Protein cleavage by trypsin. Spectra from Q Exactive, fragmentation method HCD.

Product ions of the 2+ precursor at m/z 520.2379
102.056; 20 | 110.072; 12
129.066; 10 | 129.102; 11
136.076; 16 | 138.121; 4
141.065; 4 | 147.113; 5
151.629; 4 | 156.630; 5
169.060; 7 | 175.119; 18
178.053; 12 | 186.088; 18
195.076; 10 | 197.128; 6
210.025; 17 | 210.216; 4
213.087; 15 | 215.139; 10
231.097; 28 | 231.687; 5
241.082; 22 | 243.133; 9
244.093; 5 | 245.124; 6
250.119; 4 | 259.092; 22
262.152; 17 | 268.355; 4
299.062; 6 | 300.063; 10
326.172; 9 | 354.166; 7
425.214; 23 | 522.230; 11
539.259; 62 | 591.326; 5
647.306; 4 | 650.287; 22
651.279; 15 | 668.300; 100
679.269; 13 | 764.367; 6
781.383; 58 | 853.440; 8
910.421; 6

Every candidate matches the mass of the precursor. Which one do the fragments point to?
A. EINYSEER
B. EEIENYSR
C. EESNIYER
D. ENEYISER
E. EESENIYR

Option B. Matched b and y fragment ions: 3 for A, 8 for B, 4 for C, 3 for D and 4 for E.

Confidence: 99%
Peak labels: y1 at 175.12 | y2 at 262.15 | y3 at 425.21 | y4 at 539.26 | y5 at 668.30 | y6 at 781.38 | y7 at 910.42 | b2 at 259.09 | y2-NH3 at 245.12 | y4-NH3 at 522.23 | y5-H2O at 650.29 | y5-NH3 at 651.28 | y6-NH3 at 764.37 | b2-H2O at 241.08 | b3-H2O at 354.17 | a1 at 102.06 | a2 at 231.10 | internal EI-CO at 215.14 | internal EI at 243.13 | internal EN at 244.09 | imm. Y at 136.08